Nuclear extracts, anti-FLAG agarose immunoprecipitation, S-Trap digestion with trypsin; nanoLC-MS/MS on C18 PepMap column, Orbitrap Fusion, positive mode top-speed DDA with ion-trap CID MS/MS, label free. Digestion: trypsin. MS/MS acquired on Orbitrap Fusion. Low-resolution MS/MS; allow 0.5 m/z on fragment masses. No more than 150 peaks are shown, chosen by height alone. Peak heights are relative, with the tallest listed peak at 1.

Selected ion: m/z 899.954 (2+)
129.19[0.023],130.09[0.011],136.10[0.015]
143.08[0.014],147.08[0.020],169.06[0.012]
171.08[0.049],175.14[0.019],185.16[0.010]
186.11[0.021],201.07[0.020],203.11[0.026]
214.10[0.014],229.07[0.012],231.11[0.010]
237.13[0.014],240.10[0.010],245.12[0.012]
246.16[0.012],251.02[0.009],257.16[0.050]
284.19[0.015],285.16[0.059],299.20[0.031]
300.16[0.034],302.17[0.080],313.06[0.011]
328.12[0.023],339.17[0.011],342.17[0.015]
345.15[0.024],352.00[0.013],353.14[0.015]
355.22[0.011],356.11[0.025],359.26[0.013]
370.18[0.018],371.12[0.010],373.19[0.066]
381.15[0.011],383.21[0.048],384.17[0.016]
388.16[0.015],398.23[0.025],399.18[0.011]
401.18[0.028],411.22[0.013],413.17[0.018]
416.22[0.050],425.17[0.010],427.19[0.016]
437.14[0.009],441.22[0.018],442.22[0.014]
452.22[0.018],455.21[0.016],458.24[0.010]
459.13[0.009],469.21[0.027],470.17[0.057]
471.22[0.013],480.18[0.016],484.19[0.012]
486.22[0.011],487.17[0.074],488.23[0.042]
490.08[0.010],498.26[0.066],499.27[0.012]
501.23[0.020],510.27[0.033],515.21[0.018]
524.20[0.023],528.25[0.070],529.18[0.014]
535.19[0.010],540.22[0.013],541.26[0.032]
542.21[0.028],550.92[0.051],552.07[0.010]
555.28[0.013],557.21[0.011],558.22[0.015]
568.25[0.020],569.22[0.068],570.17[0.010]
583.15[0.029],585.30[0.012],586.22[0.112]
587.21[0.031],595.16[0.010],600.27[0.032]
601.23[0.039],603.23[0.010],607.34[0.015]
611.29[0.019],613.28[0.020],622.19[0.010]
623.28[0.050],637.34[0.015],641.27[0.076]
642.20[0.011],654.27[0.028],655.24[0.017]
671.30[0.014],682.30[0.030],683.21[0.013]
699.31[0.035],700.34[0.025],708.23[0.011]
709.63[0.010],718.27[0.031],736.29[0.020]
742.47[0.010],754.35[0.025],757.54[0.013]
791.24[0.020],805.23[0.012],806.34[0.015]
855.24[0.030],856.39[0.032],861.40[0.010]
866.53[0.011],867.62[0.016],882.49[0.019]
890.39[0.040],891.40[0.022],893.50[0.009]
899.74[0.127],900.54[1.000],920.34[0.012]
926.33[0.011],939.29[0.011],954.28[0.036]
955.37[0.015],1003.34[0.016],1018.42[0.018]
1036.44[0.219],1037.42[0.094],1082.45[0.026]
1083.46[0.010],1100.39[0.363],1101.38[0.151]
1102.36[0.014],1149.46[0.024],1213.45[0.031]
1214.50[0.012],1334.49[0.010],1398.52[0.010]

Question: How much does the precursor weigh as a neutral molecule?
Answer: Applying (m/z − 1.00728) × 2 yields 1797.893 Da.

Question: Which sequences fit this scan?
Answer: VAMVNAIPM(ox)NMLDHVK
P(correct): 0.85
Lower-ranked matches: VAMVNAIPMNM(ox)LDHVK (0.15)
The site of the modification is ambiguous.

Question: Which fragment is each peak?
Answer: 147.08 = y(1), 246.16 = y(2), 611.29 = y(5), 742.47 = y(6), 856.39 = y(7), 1003.34 = y(8), 1100.39 = y(9), 550.92 = y(9)(2+), 1213.45 = y(10), 171.08 = b(2), 302.17 = b(3), 401.18 = b(4), 515.21 = b(5), 586.22 = b(6), 699.31 = b(7), 480.18 = y(4)-H2O, 1082.45 = y(9)-H2O, 284.19 = b(3)-H2O, 568.25 = b(6)-H2O, 569.22 = b(6)-NH3, 682.30 = b(7)-NH3, 143.08 = a(2), 373.19 = a(4), 487.17 = a(5), 570.17 = b(6)-NH3 iso1, 587.21 = b(6) iso1, 683.21 = b(7)-NH3 iso1, 1101.38 = y(9) iso1, 1214.50 = y(10) iso1

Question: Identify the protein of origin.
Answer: FACT complex subunit spt16 (dre4, Q8IRG6, Drosophila melanogaster), residues 874 to 889.

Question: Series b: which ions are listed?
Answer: b2, b3, b4, b5, b6 and b7.

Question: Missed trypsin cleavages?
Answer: No site was missed.